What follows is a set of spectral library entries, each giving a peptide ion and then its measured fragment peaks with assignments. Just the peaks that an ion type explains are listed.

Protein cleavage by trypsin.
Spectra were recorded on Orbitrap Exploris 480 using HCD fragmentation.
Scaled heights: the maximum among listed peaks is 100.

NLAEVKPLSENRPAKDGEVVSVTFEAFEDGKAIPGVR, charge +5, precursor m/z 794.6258
120.081 17 F immonium
175.120 9 y(1)
187.109 10 VS internal
200.141 70 a(2)
228.136 49 b(2)
299.173 18 b(3)
399.255 13 y(8)^2
428.270 52 y(4)
527.287 11 b(5)
541.352 13 y(5)
594.821 11 y(11)^2
612.388 25 y(6)
630.345 22 y(12)^2
683.369 16 b(19)^3
694.866 35 y(13)^2
716.390 15 b(20)^3
745.404 9 b(21)^3
768.401 57 y(14)^2
797.500 14 y(8)
818.925 90 y(15)^2
868.461 29 y(16)^2
911.978 100 y(17)^2
961.509 39 y(18)^2
975.008 12 b(18)^2
975.509 16 b(18)^2+i
1011.044 11 y(19)^2
1024.551 17 b(19)^2
1041.584 13 y(10)
1074.096 10 b(20)^2
1105.579 19 y(31)^3
1188.649 12 y(11)
Certainty: 0.99